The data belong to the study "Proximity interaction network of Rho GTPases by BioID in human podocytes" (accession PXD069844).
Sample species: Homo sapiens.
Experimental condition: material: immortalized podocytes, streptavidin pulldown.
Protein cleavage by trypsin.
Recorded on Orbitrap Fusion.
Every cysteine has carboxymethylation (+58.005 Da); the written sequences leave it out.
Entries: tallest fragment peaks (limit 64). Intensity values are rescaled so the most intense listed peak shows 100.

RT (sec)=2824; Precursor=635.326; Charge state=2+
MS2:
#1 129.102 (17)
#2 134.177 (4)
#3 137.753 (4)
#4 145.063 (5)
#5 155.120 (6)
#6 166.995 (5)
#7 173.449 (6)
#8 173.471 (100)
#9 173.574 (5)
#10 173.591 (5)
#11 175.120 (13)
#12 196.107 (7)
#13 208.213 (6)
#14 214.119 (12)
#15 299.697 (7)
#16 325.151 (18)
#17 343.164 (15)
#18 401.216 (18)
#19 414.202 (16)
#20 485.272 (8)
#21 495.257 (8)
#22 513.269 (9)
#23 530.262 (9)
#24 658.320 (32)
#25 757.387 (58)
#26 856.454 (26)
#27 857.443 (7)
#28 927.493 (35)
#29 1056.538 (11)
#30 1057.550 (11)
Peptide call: [+27.9949]-GKEAVVQEPER (fairly confident, 90%)
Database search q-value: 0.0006
Protein's organism: Homo sapiens
Residues whose order the peaks leave open: G1-K2, P9-E10
Matched peaks:
mz,ion
175.120,y1
401.216,y3
530.262,y4
658.320,y5
757.387,y6
856.454,y7
927.493,y8
1056.538,y9
214.119,b2
343.164,b3
414.202,b4
513.269,b5
196.107,b2-H2O
325.151,b3-H2O
495.257,b5-H2O
485.272,a5
1057.550,y9 isotope